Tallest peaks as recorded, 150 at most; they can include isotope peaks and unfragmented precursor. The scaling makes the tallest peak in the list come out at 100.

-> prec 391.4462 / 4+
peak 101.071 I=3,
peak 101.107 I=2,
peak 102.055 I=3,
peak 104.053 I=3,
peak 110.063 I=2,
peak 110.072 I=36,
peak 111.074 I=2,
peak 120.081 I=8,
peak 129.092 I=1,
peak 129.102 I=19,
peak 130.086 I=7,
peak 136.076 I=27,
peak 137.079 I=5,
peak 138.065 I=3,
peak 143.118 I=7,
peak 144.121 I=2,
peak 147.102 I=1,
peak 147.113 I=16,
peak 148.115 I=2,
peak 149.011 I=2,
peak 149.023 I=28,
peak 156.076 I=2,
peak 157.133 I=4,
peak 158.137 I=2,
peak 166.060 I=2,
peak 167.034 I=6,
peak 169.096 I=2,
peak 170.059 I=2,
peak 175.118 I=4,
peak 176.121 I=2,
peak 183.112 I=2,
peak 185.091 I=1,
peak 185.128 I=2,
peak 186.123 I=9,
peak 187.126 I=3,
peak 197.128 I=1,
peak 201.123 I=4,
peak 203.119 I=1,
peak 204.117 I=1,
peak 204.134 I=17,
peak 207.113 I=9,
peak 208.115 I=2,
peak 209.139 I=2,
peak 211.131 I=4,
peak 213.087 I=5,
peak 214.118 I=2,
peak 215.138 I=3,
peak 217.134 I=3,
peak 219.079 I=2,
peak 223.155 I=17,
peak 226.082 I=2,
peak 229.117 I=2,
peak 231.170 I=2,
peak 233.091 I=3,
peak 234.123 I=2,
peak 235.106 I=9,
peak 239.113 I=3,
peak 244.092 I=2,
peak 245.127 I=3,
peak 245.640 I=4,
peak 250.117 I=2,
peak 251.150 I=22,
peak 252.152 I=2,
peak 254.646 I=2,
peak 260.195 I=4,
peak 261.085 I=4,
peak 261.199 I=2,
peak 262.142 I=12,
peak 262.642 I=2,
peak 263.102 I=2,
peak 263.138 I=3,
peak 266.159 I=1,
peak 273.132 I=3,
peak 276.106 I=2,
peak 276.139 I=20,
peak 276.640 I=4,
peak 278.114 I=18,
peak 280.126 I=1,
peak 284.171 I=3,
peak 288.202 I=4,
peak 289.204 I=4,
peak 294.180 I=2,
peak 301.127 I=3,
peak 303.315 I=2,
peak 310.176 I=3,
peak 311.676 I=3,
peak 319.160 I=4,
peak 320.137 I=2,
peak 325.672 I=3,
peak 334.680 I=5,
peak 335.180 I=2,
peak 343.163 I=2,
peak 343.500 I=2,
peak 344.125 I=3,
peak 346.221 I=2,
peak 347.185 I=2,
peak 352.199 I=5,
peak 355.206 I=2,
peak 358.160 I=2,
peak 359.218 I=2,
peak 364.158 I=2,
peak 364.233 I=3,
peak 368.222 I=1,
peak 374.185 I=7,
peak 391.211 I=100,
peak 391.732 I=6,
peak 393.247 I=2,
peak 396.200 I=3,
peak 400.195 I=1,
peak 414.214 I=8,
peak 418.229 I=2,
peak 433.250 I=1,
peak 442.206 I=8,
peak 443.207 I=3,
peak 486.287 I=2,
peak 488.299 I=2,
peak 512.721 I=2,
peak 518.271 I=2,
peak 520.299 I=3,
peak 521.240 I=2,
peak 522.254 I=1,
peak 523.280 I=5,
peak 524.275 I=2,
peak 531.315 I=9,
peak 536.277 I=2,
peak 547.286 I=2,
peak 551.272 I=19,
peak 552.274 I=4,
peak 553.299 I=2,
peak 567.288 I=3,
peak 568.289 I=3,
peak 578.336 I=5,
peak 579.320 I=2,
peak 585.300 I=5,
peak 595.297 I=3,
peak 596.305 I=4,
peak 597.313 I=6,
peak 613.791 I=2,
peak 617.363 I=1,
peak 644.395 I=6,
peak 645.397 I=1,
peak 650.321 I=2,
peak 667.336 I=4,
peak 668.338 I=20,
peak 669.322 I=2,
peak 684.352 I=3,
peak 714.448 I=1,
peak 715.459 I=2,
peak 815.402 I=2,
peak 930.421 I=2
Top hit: IHTPSPDMVTEAHK (secure, 99%)
Error: -0.1 ppm | Explained intensity: 21% | Cleavages seen: 9 of 13 | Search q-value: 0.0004
Marked peaks: immonium K = 101.107, immonium E = 102.055, immonium M = 104.053, immonium H = 110.072, immonium H isotope = 111.074, y1-H2O+ = 129.102, y1-NH3+ = 130.086, y1+ = 147.113, y1+ isotope = 148.115, a2+ = 223.155, b2+ = 251.150, b2+ isotope = 252.152, y2-H2O+ = 266.159, y2+ = 284.171, y9+++ = 343.163, y9+++ isotope = 343.500, internal PDM = 344.125, b3+ = 352.199, y3+ = 355.206, b5-H2O+ = 518.271, b5+ = 536.277, y5-H2O+ = 567.288, y5+ = 585.300, y6-NH3+ = 667.336, y7+ = 815.402, y8+ = 930.421
Probable second peptide in the scan: HIIVDGK (2+, m/z 391.23): y2+ = 204.134, y3+ = 319.160, b3+ = 364.233, y4+ = 418.229, y5+ = 531.315, y6+ = 644.395

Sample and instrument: The protein sample was treated with trypsin for digestion. Method used for fragmentation: HCD.